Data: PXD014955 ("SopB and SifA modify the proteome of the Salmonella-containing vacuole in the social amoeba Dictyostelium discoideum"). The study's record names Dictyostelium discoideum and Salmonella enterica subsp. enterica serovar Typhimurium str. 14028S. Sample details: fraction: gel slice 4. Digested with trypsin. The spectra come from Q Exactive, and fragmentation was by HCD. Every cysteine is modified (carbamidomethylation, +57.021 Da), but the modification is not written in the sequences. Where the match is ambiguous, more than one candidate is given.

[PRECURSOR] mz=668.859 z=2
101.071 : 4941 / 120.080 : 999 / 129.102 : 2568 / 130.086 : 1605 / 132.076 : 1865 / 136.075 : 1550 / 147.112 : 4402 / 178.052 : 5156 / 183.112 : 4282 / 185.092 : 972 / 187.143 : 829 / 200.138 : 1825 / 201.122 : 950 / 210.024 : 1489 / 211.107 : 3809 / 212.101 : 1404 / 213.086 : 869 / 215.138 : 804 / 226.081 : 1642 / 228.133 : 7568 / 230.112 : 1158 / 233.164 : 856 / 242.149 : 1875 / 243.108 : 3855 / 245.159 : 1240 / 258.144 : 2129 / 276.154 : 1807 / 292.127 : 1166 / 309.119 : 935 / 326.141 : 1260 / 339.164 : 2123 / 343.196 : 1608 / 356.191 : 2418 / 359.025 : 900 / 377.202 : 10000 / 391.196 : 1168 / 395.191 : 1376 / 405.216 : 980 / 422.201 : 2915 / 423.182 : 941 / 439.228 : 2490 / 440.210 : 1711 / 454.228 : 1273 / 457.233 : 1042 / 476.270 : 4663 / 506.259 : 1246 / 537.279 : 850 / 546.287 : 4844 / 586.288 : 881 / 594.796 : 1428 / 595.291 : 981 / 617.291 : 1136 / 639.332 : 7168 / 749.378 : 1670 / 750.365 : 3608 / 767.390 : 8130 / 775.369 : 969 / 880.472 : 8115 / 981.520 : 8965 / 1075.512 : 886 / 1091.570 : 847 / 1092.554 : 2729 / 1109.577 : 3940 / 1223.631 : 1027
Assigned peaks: 147.112 [y1 +K], 276.154 [y2 +E], 377.202 [y3 +T], 476.270 [y4 +V], 639.332 [y5 +Y], 767.390 [y6 +Q], 880.472 [y7 +I], 981.520 [y8 +T], 1109.577 [y9 +Q], 1223.631 [y10 +N], 228.133 [b2 +LN], 356.191 [b3 +Q], 129.102 [y1-H2O], 130.086 [y1-NH3], 258.144 [y2-H2O], 749.378 [y6-H2O], 750.365 [y6-NH3], 1091.570 [y9-H2O], 1092.554 [y9-NH3], 546.287 [y9-H2O++], 211.107 [b2-NH3], 339.164 [b3-NH3], 439.228 [b4-H2O], 440.210 [b4-NH3], 200.138 [a2], 183.112 [VT-H2O internal], 187.143 [TI-CO internal], 201.122 [VT internal], 212.101 [QT-H2O internal], 215.138 [TI internal], 230.112 [QT internal], 242.149 [IQ internal], 243.108 [NQ internal], 292.127 [QY internal], 343.196 [QTI internal], 391.196 [QYV internal], 506.259 [TIQY internal], 101.071 [immonium Q], 136.075 [immonium Y]
Possible identities:
#1 LNQTIQYVTEK - 99%
PTMs: none
Elemental formula: C59H97N15O20
Theoretical neutral mass: 1335.7034 Da
Backbone bonds with an ion: 10 of 10
Measured neutral mass: 1335.703 Da